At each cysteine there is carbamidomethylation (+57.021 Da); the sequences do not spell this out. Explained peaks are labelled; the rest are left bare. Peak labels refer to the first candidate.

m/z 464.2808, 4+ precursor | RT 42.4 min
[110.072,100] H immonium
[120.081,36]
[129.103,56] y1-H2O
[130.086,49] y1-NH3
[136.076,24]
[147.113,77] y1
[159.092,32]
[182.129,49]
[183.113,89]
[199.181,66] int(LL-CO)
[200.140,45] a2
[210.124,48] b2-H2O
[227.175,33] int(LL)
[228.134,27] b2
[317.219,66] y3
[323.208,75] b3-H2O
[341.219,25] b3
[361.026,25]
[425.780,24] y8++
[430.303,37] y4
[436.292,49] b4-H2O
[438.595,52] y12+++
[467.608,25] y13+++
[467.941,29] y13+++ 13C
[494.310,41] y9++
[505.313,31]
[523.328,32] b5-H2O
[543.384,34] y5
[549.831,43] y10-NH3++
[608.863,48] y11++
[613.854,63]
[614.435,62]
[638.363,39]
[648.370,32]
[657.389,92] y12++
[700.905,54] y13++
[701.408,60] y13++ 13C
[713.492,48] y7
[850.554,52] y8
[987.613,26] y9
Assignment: QVLLSPTQHHVALIGIK - almost certain, 99%
PTMs: none; Chemical formula: C85H144N24O22; Calculated mass: 1853.0887 Da; Taxon: Homo sapiens; Observed mass: 1853.094 Da; Order not shown by the fragments: Q1-V2, T7-Q8, V11-A12, G15-I16

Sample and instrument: Sample: Homo sapiens. Fragmentation | HCD.